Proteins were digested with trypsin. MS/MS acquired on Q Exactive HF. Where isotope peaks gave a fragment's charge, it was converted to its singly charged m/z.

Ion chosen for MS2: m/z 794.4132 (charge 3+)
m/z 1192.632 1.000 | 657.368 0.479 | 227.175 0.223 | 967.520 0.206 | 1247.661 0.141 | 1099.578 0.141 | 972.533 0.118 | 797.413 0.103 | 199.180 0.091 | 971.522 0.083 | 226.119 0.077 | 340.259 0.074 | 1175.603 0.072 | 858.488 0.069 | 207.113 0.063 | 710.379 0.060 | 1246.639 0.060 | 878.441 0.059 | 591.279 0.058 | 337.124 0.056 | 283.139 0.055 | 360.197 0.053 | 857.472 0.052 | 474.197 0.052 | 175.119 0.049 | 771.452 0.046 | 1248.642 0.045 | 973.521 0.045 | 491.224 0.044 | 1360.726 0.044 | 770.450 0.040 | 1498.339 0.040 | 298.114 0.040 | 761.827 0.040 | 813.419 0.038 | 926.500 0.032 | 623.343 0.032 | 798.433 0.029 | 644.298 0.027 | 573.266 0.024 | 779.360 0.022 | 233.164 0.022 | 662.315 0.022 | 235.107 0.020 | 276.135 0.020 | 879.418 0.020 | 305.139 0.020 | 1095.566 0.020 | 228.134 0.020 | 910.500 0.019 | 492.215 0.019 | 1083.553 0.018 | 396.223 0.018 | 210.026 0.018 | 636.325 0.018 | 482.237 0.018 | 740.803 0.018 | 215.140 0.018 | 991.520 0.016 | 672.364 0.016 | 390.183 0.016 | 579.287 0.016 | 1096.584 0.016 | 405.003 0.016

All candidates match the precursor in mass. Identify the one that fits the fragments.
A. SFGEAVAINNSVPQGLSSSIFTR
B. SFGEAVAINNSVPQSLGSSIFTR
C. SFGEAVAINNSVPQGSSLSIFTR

It is A, SFGEAVAINNSVPQGLSSSIFTR.

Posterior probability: 0.99
Peak assignments: 175.119 [y1]; 207.113 [a2]; 226.119 [int. PQ]; 228.134 [int. IN]; 235.107 [b2]; 283.139 [int. PQG]; 396.223 [int. PQGL]; 474.197 [b5-H2O]; 492.215 [b5]; 573.266 [b6-H2O]; 591.279 [b6]; 623.343 [y5]; 644.298 [b7-H2O]; 662.315 [b7]; 710.379 [y6]; 797.413 [y7]; 910.500 [y8]; 967.520 [y9]; 1095.566 [y10]; 1175.603 [y11-NH3]; 1192.632 [y11]; 1360.726 [y13-H2O]